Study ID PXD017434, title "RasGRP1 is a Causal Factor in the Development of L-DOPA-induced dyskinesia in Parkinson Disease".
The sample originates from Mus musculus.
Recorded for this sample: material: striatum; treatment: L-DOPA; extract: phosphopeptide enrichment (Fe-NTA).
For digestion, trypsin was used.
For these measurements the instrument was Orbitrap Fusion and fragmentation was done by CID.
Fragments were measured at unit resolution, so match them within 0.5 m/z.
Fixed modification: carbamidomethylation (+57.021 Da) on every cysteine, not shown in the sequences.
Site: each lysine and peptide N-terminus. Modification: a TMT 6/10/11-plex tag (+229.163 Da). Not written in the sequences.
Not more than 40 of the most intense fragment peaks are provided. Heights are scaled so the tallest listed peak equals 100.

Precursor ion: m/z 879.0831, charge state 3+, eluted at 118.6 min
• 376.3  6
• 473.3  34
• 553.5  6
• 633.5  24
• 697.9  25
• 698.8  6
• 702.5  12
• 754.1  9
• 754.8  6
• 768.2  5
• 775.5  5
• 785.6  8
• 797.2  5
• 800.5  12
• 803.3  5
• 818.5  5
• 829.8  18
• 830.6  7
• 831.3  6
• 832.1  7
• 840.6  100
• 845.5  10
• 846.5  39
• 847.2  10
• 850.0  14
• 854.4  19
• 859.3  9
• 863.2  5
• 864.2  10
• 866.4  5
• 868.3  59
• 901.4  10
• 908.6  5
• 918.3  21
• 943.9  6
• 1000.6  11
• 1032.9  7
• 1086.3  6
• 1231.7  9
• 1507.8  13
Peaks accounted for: 376.3 -> y1, 473.3 -> y2, 633.5 -> y3, 697.9 -> b10 2+, 702.5 -> y4-H3PO4, 754.8 -> b11 2+, 775.5 -> b5, 800.5 -> y4, 818.5 -> b12 2+, 846.5 -> precursor-H3PO4 3+, 859.3 -> b13-H2O 2+, 866.4 -> y12 2+, 868.3 -> b13 2+, 901.4 -> y5, 918.3 -> b14 2+, 1000.6 -> y6, 1231.7 -> b9, 1507.8 -> b11
Possible peptides:
* ETEGEEQAQYLQVTS(+79.97)CPK 98%
Modified residues: phosphorylation on S15 | Chemical formula: C103[13C]8H178N25[15N]2O42PS | Error: -0.6 ppm | Bond coverage: 11 of 17 | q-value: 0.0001 | Protein: Potassium voltage-gated channel subfamily A member 2 (Kcna2, P63141) | Organism: Mus musculus | Measured neutral mass: 2634.227 Da | Stretches of unproven order: E1-E5, Q7-Q9